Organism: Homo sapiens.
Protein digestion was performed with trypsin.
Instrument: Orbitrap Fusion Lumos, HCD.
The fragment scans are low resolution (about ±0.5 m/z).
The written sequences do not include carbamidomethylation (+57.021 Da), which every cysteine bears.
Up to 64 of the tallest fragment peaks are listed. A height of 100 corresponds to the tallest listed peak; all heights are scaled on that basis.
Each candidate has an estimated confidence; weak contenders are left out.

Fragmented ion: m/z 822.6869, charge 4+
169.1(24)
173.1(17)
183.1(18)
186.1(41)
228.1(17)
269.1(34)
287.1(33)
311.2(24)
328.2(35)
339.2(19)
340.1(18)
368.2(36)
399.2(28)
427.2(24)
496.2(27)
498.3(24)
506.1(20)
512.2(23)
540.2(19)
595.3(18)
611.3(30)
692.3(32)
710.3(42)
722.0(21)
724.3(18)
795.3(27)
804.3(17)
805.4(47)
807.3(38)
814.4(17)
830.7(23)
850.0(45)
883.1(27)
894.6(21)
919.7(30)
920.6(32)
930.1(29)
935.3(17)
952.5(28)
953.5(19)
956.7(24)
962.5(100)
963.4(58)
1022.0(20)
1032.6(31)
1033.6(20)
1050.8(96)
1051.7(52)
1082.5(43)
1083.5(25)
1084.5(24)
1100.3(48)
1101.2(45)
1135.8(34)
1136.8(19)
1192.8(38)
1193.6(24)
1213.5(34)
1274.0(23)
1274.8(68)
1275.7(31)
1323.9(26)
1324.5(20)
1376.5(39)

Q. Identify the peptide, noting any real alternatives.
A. GQTVQQVYNAVGALAKAVYDKMFLWMVTR, good, 90%

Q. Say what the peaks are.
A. 506.1 = y4, 692.3 = y5, 805.4 = y6, 952.5 = y7, 830.7 = y13²⁺, 894.6 = y14²⁺, 930.1 = y15²⁺, 1022.0 = y17²⁺, 1050.8 = y18²⁺, 1100.3 = y19²⁺, 1135.8 = y20²⁺, 1192.8 = y21²⁺, 1274.0 = y22²⁺, 850.0 = y22³⁺, 1323.9 = y23²⁺, 883.1 = y23³⁺, 186.1 = b2, 287.1 = b3, 169.1 = b2-NH3, 269.1 = b3-H2O, 368.2 = b4-H2O, 496.2 = b5-H2O, 724.3 = b7-NH3, 953.5 = y7 iso1

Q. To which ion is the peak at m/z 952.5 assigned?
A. Peak m/z 952.5 -> y7: the last 7 residues (FLWMVTR), charge 1+.

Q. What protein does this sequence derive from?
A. Myosin-1 (MYH1, P12882), residues 417 to 445.